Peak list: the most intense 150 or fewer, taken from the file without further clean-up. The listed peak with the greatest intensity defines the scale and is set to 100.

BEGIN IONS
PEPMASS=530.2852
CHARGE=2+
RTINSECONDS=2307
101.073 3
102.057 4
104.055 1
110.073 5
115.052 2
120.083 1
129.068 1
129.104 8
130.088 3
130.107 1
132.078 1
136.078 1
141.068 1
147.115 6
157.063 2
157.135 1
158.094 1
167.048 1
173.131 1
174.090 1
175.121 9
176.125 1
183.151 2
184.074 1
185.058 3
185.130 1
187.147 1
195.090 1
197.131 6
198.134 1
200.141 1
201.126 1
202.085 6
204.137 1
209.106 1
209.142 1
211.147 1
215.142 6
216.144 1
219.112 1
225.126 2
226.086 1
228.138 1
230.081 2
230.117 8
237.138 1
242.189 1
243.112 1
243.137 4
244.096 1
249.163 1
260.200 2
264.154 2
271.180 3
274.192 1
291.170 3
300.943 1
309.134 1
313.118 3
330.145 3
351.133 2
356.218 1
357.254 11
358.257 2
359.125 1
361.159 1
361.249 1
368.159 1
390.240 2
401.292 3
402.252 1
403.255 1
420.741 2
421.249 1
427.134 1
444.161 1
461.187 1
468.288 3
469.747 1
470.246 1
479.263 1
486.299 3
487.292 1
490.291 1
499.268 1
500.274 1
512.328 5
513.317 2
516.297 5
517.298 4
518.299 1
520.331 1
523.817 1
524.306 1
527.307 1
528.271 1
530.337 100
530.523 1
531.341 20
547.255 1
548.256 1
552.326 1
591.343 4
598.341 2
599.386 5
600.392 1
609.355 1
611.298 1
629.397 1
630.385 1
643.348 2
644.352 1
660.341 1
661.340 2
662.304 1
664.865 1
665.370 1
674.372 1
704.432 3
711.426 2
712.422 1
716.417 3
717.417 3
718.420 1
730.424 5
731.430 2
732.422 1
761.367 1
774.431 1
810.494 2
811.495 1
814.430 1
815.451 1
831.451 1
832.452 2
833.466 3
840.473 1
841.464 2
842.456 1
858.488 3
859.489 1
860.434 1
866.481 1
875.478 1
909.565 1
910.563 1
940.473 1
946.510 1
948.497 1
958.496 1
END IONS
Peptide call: SNQMIEPIK
Confidence: 0.99
Modified residues: none | Molecular formula: C45H78N12O15S | Error: +12.1 ppm | Explained intensity: 23% | Bond coverage: 7 of 8 | Organism: Carnobacterium maltaromaticum | Neutral mass: 1058.556 Da | Order not fixed by the main ion series: S1-N2
Peak identities:
* 357.254 = y3
* 129.104 = y1-H2O
* 147.115 = y1
* 202.085 = b2
* 599.386 = y5
* 730.424 = y6
* 102.057 = imm(E)
* 468.288 = y4-H2O
* 101.073 = imm(Q)
* 486.299 = y4
* 130.088 = y1-NH3
* 313.118 = b3-NH3
* 185.058 = b2-NH3
* 330.145 = b3
* 858.488 = y7
* 420.741 = y7-H2O++
* 731.430 = y6 isotope
* 841.464 = y7-NH3
* 260.200 = y2
* 358.257 = y3 isotope
* 104.055 = imm(M)
* 859.489 = y7 isotope
* 184.074 = b2-H2O
* 600.392 = y5 isotope
* 242.189 = y2-H2O
* 840.473 = y7-H2O
* 174.090 = a2
* 444.161 = b4-NH3
* 130.107 = y1-H2O isotope
* 461.187 = b4

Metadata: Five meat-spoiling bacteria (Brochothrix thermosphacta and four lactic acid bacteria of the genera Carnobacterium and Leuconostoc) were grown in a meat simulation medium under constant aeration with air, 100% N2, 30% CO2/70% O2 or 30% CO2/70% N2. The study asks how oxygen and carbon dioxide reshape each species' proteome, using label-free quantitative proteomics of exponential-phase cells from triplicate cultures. Sample conditions: material: bacterial cells; medium: meat simulation medium; time: exponential growth phase. Protease used: trypsin. Instrument: Q Exactive HF-X, HCD.